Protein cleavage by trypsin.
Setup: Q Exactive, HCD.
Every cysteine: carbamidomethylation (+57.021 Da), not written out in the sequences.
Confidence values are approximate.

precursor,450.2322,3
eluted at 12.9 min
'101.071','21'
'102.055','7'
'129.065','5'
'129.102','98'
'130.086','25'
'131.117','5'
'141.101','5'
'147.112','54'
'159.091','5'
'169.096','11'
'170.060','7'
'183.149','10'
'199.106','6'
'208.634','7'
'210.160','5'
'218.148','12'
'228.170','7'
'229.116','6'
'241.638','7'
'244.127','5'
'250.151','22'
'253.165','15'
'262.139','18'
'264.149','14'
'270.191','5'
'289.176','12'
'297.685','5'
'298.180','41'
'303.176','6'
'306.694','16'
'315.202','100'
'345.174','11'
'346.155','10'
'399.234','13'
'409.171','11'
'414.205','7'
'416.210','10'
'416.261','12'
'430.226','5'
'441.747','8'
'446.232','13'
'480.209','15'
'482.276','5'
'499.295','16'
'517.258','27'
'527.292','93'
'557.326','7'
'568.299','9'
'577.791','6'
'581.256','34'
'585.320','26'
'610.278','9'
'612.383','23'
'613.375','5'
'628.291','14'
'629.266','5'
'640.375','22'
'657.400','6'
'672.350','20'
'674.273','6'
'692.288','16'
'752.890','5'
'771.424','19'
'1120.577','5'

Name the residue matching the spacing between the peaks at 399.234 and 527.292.
A residue mass of 128.059, that of glutamine (Q), matches the observed gap of 128.058.

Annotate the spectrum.
- y1, 147.112
- y2, 262.139
- y3, 409.171
- y4, 480.209
- y5, 581.256
- b2, 270.191
- b3, 399.234
- b4, 527.292
- b4++, 264.149
- b5, 640.375
- y1-H2O, 129.102
- y1-NH3, 130.086
- y2-H2O, 244.127
- y3-CH4SO, 345.174
- y4-CH4SO, 416.210
- y5-CH4SO, 517.258
- y6-NH3, 692.288
- y6-H2O++, 346.155
- b2-NH3, 253.165
- a4, 499.295
- a5, 612.383
- REQ internal, 414.205
- imm Q, 101.071
- imm E, 102.055

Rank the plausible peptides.
IREQLQTAM(ox)DK
Conf.: firm, 99%
Likely interfering peptide: KVELDPAK, 2+, precursor 450.26. Ions: y2 218.148, b2 228.170, y3 315.202, y4 430.226, b5 585.320, y6 672.350, y7 771.424